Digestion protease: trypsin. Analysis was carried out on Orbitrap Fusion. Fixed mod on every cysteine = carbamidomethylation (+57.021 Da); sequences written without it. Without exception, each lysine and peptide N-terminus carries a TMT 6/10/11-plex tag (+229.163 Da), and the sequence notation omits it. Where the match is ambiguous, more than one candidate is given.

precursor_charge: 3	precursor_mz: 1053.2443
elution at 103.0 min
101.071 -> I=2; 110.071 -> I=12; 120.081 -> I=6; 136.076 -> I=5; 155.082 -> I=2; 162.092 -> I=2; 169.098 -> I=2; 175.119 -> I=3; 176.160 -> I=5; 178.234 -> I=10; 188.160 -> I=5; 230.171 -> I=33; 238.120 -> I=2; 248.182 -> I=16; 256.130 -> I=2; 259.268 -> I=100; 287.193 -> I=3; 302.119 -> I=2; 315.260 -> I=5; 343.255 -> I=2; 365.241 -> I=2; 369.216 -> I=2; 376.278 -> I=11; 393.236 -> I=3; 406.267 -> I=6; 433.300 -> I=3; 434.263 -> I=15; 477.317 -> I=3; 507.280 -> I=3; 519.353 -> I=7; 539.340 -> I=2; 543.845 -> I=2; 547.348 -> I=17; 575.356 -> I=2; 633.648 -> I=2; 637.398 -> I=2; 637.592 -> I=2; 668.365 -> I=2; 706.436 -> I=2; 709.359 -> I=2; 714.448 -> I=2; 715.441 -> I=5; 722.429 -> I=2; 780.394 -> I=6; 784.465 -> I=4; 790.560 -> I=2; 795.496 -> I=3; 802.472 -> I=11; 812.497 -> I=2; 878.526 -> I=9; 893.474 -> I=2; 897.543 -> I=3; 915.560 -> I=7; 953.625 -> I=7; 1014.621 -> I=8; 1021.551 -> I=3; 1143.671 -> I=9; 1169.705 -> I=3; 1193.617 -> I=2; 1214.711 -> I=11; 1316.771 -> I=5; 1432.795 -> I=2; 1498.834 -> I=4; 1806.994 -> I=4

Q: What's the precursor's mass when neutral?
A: Computed: 3156.711 Da. Method: (m/z − 1.00728) × 3.

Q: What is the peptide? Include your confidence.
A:
#1 GFIPASLVEAHFVEDFTDYKGK (confidence 99%)

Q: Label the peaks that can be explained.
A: {"110.071": "Imm-H", "120.081": "Imm-F", "136.076": "Imm-Y", "169.098": "int(PA)", "230.171": "whole tag", "238.120": "int(PAS-H2O)", "256.130": "int(PAS)", "287.193": "b1", "369.216": "int(IPAS)", "376.278": "y1", "406.267": "a2", "433.300": "y2", "434.263": "b2", "477.317": "y4^2+", "519.353": "a3", "547.348": "b3", "715.441": "b5", "784.465": "b6-H2O", "790.560": "y3", "802.472": "b6", "897.543": "b7-H2O", "915.560": "b7", "953.625": "y4", "1014.621": "b8", "1143.671": "b9", "1169.705": "y6", "1214.711": "b10", "1316.771": "y7", "1498.834": "b12", "1806.994": "y11"}

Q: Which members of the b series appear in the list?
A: b1, b2, b3, b5, b6, b7, b8, b9, b10 and b12.